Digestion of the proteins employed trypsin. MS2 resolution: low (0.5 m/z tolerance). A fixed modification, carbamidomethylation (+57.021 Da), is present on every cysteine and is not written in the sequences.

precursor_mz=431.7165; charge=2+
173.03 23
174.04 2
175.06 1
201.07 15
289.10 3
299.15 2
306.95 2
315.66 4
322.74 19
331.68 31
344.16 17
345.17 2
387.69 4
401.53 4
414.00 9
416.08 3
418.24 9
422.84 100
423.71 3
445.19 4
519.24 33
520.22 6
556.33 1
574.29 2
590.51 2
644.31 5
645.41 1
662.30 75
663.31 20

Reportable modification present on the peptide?
Affirmative: methylation on E3.

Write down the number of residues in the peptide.
Number of residues: 7.

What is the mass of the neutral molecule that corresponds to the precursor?
861.418 Da, the result of (m/z minus 1.00728) times 2.

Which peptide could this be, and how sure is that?
1) SLE(+14.02)TENR | 90%

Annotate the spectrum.
175.06 y1 +R, 289.10 y2 +N, 418.24 y3 +E, 519.24 y4 +T, 662.30 y5 +E(+14.02), 331.68 y5 2+, 201.07 b2 +SL, 344.16 b3 +E(+14.02), 445.19 b4 +T, 574.29 b5 +E, 644.31 y5-H2O, 322.74 y5-H2O 2+, 556.33 b5-H2O, 173.03 a2, 422.84 prec-H2O 2+, 520.22 y4 isotope, 645.41 y5-H2O isotope, 663.31 y5 isotope

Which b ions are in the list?
b2, b3, b4 and b5.